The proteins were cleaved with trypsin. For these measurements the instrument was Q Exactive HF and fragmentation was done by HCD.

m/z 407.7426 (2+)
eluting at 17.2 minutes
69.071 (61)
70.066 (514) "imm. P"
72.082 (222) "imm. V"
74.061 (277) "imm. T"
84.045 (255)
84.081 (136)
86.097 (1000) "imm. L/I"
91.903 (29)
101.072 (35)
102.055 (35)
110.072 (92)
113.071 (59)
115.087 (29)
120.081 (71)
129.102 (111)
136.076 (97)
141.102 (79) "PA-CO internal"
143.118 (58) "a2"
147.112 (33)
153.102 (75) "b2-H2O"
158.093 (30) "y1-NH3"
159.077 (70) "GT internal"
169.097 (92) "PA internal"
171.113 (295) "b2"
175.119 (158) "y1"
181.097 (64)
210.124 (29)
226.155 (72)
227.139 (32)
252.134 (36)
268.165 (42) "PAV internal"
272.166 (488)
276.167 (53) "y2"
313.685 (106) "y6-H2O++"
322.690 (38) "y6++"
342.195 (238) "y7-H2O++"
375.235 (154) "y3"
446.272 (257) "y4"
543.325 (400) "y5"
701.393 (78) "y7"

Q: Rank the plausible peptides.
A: IGTPAVTR - 0.99

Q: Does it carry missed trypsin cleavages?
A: None were missed.